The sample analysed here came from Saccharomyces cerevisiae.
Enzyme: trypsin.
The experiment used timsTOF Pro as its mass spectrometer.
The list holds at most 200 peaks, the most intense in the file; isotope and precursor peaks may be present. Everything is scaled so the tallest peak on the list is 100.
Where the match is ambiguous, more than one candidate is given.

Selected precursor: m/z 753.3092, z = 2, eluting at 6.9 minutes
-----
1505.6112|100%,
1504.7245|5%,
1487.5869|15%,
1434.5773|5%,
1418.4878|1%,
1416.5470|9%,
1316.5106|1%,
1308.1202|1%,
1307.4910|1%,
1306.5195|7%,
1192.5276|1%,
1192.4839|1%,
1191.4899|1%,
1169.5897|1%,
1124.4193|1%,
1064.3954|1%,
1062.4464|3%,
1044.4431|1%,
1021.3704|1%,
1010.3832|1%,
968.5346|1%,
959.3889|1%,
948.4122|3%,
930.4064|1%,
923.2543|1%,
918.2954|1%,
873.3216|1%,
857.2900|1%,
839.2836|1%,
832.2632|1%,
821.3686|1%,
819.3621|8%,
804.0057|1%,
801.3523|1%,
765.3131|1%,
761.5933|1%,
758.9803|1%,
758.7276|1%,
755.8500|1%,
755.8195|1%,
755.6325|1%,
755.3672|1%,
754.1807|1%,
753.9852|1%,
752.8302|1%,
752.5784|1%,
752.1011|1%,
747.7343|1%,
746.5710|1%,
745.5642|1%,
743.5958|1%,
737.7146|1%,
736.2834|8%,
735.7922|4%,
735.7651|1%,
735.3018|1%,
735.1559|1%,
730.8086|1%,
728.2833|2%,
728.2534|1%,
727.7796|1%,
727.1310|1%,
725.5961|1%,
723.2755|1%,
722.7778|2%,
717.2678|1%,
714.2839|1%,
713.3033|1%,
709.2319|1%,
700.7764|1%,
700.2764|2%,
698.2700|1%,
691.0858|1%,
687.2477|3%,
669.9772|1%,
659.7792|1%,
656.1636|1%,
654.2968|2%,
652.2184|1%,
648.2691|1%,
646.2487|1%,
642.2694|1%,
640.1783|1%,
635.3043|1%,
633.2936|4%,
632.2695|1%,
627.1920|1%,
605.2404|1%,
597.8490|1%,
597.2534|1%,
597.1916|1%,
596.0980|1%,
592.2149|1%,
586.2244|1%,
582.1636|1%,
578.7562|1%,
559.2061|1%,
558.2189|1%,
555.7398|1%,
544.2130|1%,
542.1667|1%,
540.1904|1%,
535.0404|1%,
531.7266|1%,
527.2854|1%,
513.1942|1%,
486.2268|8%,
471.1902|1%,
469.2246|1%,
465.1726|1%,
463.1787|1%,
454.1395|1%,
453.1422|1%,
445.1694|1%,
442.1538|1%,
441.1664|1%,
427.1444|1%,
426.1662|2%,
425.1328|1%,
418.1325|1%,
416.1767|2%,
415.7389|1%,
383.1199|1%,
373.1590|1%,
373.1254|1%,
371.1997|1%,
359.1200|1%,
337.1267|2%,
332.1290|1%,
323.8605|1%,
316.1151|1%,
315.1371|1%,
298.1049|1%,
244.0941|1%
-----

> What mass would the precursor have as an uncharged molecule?
Take the m/z, subtract 1.00728, multiply what remains by 2, and you get 1504.604 Da.

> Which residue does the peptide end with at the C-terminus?
K (lysine).

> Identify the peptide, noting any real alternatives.
AQDENEGEFDHSK, 0.99

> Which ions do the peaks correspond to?
298.1049 -> b3-17, 316.1151 -> int EGE, 359.1200 -> int DEN, 371.1997 -> y3, 373.1590 -> y6-17(2+), 426.1662 -> b4-18, 427.1444 -> b4-17, 463.1787 -> int EGEF, 486.2268 -> y4, 531.7266 -> y9(2+), 558.2189 -> b5, 633.2936 -> y5, 687.2477 -> b6, 801.3523 -> y7-18, 819.3621 -> y7, 873.3216 -> b8, 930.4064 -> y8-18, 948.4122 -> y8, 1044.4431 -> y9-18, 1062.4464 -> y9, 1191.4899 -> y10, 1306.5195 -> y11, 1416.5470 -> y12-18, 1434.5773 -> y12, 1505.6112 -> p

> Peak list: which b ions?
b5, b6 and b8.